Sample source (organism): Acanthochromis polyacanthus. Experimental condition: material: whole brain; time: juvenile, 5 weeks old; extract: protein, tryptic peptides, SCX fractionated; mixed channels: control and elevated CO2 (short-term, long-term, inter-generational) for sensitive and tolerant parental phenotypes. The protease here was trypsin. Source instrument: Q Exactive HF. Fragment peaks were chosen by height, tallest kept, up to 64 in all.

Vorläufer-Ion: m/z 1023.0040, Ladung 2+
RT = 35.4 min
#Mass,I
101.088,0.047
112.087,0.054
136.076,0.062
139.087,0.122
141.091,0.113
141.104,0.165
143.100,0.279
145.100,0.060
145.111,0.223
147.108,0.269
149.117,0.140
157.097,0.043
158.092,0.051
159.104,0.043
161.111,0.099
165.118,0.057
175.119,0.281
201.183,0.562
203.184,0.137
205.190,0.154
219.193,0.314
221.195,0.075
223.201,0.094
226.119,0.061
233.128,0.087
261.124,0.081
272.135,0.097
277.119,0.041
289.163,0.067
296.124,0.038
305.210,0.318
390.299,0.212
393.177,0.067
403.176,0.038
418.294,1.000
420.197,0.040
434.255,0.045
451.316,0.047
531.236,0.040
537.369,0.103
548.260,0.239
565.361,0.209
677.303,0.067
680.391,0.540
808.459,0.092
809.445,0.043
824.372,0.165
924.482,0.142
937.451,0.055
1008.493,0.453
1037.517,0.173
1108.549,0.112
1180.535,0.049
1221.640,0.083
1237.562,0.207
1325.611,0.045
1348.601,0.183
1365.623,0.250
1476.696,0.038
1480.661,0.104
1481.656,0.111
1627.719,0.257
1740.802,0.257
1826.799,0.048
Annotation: 112.087 -> R-NH3 immonium, 158.092 -> y1-NH3, 175.119 -> y1, 272.135 -> y2-NH3, 277.119 -> FE internal, 289.163 -> y2, 305.210 -> cleaved tag, 390.299 -> a1, 403.176 -> y3-NH3, 418.294 -> b1, 420.197 -> y3, 531.236 -> y4-NH3, 537.369 -> a2, 548.260 -> y4, 565.361 -> b2, 677.303 -> y5, 680.391 -> b3, 808.459 -> b4, 824.372 -> y6, 937.451 -> y7, 1008.493 -> y8, 1037.517 -> b7, 1108.549 -> b8, 1180.535 -> y10, 1221.640 -> b9, 1237.562 -> y11, 1348.601 -> y12-NH3, 1365.623 -> y12, 1480.661 -> y13, 1481.656 -> y13 13C, 1627.719 -> y14
Leading candidate: (+304.21)-LFDQGGDAIFEQMNR
ID confidence: almost certain
Mods: an iTRAQ 8-plex tag on the N-terminus; Formula: C82[13C]7H137N24[15N]O28S; Monoisotopic mass: 2043.9991 Da; Precursor mass error: -2.8 ppm; Matched intensity: 58%; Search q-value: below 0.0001; Source protein: Complex III subunit 9 (A0A3Q1FY40); Position in protein: 29-43; Organism: Acanthochromis polyacanthus